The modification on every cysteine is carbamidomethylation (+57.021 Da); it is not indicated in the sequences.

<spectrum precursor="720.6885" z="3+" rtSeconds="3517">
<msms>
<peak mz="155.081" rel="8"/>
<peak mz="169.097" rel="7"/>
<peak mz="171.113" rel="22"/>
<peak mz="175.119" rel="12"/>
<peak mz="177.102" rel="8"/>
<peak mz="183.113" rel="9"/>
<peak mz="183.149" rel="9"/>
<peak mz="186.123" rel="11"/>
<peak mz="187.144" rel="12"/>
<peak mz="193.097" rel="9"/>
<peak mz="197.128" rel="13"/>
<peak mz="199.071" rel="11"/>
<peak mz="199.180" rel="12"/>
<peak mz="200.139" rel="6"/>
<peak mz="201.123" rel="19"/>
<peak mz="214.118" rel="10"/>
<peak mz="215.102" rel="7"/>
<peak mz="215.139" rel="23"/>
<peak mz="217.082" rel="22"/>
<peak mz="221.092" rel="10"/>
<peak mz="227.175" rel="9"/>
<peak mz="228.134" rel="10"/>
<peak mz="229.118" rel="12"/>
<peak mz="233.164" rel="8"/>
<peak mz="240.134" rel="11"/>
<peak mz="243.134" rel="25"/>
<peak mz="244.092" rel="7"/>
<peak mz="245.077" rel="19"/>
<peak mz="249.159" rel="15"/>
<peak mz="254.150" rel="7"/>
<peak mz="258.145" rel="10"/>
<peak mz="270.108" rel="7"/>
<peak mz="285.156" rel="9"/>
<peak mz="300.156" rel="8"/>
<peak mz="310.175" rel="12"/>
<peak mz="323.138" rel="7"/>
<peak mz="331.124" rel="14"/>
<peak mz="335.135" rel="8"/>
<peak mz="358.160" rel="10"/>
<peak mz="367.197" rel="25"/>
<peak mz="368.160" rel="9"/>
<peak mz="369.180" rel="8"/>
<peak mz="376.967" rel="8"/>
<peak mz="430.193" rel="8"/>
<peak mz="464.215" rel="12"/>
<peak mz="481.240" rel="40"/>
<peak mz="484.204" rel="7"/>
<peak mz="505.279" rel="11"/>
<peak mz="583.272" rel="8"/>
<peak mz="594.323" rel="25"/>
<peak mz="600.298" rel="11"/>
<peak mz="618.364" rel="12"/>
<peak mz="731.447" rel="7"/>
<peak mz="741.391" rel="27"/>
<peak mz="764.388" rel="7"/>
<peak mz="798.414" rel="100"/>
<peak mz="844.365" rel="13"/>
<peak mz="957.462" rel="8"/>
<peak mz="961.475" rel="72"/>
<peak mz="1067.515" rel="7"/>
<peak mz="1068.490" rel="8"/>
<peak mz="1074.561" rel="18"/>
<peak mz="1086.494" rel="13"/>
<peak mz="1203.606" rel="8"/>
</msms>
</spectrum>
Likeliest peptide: GLSENVDELEIYGFLNGYK
Certainty: secure
Other candidates: none in contention
Mods: none
Monoisotopic mass: 2159.0423 Da
Bond coverage: 13 of 18
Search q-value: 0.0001
Observed mass: 2159.044 Da
Interpreted peaks:
m/z 171.11: b(2)
m/z 183.11: internal LS-H2O
m/z 186.12: internal NV-CO
m/z 193.10: internal YG-CO
m/z 199.07: internal SE-H2O
m/z 200.14: internal LN-CO
m/z 201.12: internal LS
m/z 214.12: internal NV
m/z 215.10: internal VD
m/z 215.14: internal EL-CO
m/z 217.08: internal SE
m/z 221.09: internal YG
m/z 228.13: internal LN
m/z 240.13: b(3)-H2O
m/z 243.13: internal EL
m/z 244.09: internal EN
m/z 245.08: internal DE
m/z 258.15: b(3)
m/z 285.16: internal LNG
m/z 310.18: y(2)
m/z 331.12: internal SEN
m/z 335.14: internal NGY
m/z 358.16: internal DEL
m/z 367.20: y(3)
m/z 368.16: internal YGF
m/z 369.18: b(4)-H2O
m/z 430.19: internal SENV
m/z 464.22: y(4)-NH3
m/z 481.24: y(4)
m/z 484.20: b(5)-NH3
m/z 583.27: b(6)-NH3
m/z 594.32: y(5)
m/z 600.30: b(6)
m/z 741.39: y(6)
m/z 798.41: y(7)
m/z 844.37: b(8)
m/z 961.48: y(8)
m/z 1068.49: b(10)-H2O
m/z 1074.56: y(9)
m/z 1086.49: b(10)
m/z 1203.61: y(10)
Likely interfering peptide: IDGVLHEFSSIPGVKEDVTEIIMNIK (4+), giving b(2) 229.12, y(4) 505.28, y(5) 618.36, y(6) 731.45, b(7) 764.39

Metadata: In terms of species, the sample is from Roseburia intestinalis L1-82. Recorded for this sample: strain: L1-82; genome: PRJNA30005; medium: YCFA with 0.5% glucose; time: mid-exponential phase. The protease here was trypsin. Instrument: Q Exactive (fragmentation by HCD).